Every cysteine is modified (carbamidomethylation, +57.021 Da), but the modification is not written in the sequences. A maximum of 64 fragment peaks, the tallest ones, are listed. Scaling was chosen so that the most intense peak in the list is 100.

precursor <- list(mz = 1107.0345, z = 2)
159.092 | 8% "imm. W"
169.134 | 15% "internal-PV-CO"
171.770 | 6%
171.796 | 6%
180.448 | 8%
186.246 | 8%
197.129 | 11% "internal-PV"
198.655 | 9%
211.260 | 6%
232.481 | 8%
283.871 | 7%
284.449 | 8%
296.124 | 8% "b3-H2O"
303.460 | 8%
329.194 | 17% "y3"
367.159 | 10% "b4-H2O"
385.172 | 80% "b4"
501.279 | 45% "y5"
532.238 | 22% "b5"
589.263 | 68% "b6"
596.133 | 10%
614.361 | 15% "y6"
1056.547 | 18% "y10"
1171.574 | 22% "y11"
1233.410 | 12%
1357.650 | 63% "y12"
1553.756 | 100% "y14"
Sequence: (pyro)-QTTAFGAPVWDDNNVITAGPR (confidence 99%)
Formula: C98H145N27O32
Monoisotopic mass: 2212.0549 Da
Precursor mass error: -0.2 ppm
Matched intensity: 84%
Bond coverage: 10 of 20
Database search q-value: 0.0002
Source protein: Catalase (katA, P77872)
Residues: 8-28
Protein's organism: Helicobacter pylori

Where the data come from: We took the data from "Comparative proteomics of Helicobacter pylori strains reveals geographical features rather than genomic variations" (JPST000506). Sample details: organism: Helicobacter pylori. Proteins were proteolysed with trypsin.